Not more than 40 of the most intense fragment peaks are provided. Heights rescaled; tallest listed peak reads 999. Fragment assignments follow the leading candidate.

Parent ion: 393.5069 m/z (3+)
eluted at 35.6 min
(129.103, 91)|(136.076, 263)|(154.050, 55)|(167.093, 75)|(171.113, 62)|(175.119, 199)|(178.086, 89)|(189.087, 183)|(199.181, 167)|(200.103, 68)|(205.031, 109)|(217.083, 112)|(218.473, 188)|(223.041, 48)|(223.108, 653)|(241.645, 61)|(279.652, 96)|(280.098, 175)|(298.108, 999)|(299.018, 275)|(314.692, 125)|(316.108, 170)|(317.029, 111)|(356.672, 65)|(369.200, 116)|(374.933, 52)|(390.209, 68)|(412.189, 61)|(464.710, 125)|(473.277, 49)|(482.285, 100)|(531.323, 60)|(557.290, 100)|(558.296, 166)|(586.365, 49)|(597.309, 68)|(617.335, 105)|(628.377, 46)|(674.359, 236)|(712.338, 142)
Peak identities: {"y1 +R": 175.119, "y2 +H[Carbamidomethyl]": 369.200, "y3 +I": 482.285, "y3^2": 241.645, "y4 +D": 597.309, "y5 +D": 712.338, "y5^2": 356.672, "y7^2 +SE": 464.710, "y6-18^2": 412.189, "a2": 223.108, "immonium Y": 136.076}
Interpretation: SYSEDDIH[Carbamidomethyl]R (highly likely, 90%)
Chemical formula: C48H71N15O20 | Error: -0.9 ppm | Cleavages seen: 6 of 8 | Measured neutral mass: 1177.499 Da | Order not shown by the fragments: S1-Y2, S3-E4

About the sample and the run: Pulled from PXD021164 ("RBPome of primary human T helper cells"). organism=Homo sapiens. Recorded for this sample: material: CD4+ T helper cells (TH0 culture); treatment: UV crosslinking; extract: oligo-dT RNA interactome capture eluate, RNase treated. Proteolytic enzyme: trypsin. Run on Q Exactive HF, fragmented with HCD.